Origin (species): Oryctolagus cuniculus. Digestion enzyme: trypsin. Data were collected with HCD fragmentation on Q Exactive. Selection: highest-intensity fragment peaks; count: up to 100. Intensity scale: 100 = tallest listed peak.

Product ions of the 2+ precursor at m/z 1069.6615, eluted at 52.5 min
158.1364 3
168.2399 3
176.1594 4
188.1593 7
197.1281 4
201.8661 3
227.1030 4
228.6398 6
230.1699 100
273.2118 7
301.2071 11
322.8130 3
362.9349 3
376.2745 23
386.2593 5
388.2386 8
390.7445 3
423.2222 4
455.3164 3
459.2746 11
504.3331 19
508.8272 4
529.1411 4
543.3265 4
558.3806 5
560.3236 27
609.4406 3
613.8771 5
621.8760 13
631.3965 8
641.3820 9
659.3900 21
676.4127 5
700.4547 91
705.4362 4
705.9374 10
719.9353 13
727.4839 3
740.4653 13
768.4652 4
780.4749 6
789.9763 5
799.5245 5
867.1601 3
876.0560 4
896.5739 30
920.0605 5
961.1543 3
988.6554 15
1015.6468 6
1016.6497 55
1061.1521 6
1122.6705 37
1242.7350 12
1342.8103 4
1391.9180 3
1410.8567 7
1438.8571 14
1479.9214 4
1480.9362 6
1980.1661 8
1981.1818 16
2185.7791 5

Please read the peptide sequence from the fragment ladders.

The neutral mass calculated from the precursor m/z 1069.6615 and charge 2+ is 2137.308 Da.

Beginning at water plus a proton (19.018), read the y ions from the C-terminus:
y1 376.2745: +357.2567 = K(+229.16)
y2 504.3331: +128.0586 = Q
y4 700.4547: +196.1216 = a gap, perhaps P + V
y5 799.5245: +99.0698 = V
y6 896.5739: +97.0494 = P
y8 1122.6705: +226.0966 = a gap, perhaps E + P
y9 1479.9214: +357.2509 = K(+229.16)
Gap between the last y ion and the whole peptide (MH+): 658.39 = a gap of unknown composition

Reading from the N-terminal end, the b series starts at a proton (1.007):
b1 301.2071: +300.1998 = A with the terminal +229.16
b2 388.2386: +87.0315 = S
b3 459.2746: +71.0360 = A
b4 560.3236: +101.0490 = T
b5 659.3900: +99.0664 = V
b6 1016.6497: +357.2597 = K(+229.16)
b8 1242.7350: +226.0853 = a gap, perhaps E + P
b10 1438.8571: +196.1221 = a gap, perhaps P + V

Sequence with mass gaps: [TMT6plex]-ASATVK[TMT6plex]<226.0853>PV<196.1216>QK[TMT6plex].

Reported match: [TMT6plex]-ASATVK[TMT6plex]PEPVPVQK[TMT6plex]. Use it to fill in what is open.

PE accounts for the 226.0853 gap (calc. 226.095).
PV accounts for the 196.1216 gap (calc. 196.121).
Calculated mass 2137.308 Da; observed 2137.308 Da.

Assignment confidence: near certain, 99%
Interpreted peaks:
230.1699 → cleaved tag
700.4547 → y4
1016.6497 → b6
1122.6705 → y8
896.5739 → y6
560.3236 → b4
376.2745 → y1
659.3900 → b5
504.3331 → y2
988.6554 → a6
1438.8571 → b10
740.4653 → y9^2
719.9353 → b10^2
621.8760 → b8^2
1242.7350 → b8
459.2746 → b3
301.2071 → b1
641.3820 → b5-H2O
388.2386 → b2
631.3965 → a5
273.2118 → a1
1061.1521 → precursor-NH3^2
1480.9362 → y9 13C
558.3806 → internal-TVK[TMT6plex]
799.5245 → y5
423.2222 → internal-PEPV
197.1281 → internal-PV
1479.9214 → y9
768.4652 → b11^2
227.1030 → internal-PE
455.3164 → internal-K[TMT6plex]P